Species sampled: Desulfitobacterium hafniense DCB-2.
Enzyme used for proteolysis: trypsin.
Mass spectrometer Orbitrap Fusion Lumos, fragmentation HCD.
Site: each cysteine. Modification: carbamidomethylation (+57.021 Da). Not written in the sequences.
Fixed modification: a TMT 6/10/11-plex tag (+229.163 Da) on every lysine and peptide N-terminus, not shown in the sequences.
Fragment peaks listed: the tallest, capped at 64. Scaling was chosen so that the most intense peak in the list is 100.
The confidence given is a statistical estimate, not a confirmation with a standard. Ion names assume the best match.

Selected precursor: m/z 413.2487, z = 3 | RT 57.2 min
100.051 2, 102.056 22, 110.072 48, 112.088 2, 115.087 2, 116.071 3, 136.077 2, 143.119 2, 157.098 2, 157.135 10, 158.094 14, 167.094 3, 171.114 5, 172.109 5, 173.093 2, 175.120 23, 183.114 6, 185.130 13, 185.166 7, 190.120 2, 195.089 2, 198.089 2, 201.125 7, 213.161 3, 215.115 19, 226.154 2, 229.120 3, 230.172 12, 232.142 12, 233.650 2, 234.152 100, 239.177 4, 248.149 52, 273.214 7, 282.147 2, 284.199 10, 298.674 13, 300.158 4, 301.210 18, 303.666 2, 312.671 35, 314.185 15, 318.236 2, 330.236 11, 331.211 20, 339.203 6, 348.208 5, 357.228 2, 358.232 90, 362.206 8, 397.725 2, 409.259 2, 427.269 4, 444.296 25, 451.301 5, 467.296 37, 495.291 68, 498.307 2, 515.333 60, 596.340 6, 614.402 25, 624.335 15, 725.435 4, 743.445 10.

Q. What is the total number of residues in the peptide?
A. Peptide length = 10 residues.

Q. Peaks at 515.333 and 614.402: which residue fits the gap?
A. Observed difference: 99.069. Matching residue: valine (V). Residue mass: 99.068.

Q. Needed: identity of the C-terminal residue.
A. R = arginine.

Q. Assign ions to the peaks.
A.
m/z 175.12: y1 +R
m/z 232.14: y2 +G
m/z 331.21: y3 +V
m/z 444.30: y4 +L
m/z 515.33: y5 +A
m/z 614.40: y6 +V
m/z 743.45: y7 +E
m/z 301.21: b1 +A
m/z 358.23: b2 +G
m/z 495.29: b3 +H
m/z 248.15: b3^2
m/z 624.34: b4 +E
m/z 312.67: b4^2
m/z 362.21: b5^2 +V
m/z 397.73: b6^2 +A
m/z 158.09: y1-NH3
m/z 215.12: y2-NH3
m/z 314.19: y3-NH3
m/z 427.27: y4-NH3
m/z 498.31: y5-NH3
m/z 725.44: y7-H2O
m/z 303.67: b4-H2O^2
m/z 273.21: a1
m/z 330.24: a2
m/z 467.30: a3
m/z 596.34: a4
m/z 143.12: internal VA-CO
m/z 157.10: internal VG
m/z 157.14: internal AL-CO
m/z 167.09: internal GH-CO
m/z 171.11: internal VA
m/z 185.13: internal AL
m/z 185.17: internal LV-CO
m/z 195.09: internal GH
m/z 201.13: internal EV-CO
m/z 213.16: internal LV
m/z 229.12: internal EV
m/z 282.15: internal EVA-H2O
m/z 284.20: internal VAL
m/z 300.16: internal EVA
m/z 102.06: imm. E
m/z 110.07: imm. H
m/z 112.09: imm. R-NH3
m/z 230.17: cleaved tag

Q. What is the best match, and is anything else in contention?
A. AGHEVALVGR, probability 99%

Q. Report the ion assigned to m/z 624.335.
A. m/z 624.335 is identified as b4, representing the first 4 residues (AGHE), charge 1+.

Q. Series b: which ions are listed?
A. b1, b2, b3, b4, b5 and b6.